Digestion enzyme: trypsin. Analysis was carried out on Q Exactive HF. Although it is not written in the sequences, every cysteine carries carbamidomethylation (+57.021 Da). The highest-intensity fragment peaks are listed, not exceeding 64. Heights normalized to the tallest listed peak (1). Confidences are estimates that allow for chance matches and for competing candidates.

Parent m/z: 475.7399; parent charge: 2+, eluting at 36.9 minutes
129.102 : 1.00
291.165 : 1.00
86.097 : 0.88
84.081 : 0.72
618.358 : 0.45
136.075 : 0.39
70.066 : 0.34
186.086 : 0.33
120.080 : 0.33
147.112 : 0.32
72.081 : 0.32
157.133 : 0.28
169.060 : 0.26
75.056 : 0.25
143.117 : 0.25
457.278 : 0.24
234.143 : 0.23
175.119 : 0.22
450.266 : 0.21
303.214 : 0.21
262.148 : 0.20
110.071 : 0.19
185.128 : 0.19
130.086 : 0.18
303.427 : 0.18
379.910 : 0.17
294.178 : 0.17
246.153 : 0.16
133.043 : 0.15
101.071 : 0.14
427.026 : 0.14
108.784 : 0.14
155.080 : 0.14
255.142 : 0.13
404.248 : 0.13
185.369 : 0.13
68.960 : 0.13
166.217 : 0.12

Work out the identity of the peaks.
147.112: y_1 | 294.178: y_2 | 450.266: y_4 | 618.358: y_6 | 186.086: b_2 | 129.102: y_1-18 | 130.086: y_1-17 | 169.060: b_2-17 | 70.066: imm. P | 72.081: imm. V | 84.081: imm. K-17 | 101.071: imm. Q | 120.080: imm. F

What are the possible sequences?
GQM(ox)PAGVFK [0.99]

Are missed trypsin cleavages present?
Missed cleavages: none.

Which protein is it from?
Menaquinol:cytochrome c reductase cytochrome c subunit (BATR1942_09140, A0ABM5LYE8), residues 228 to 236.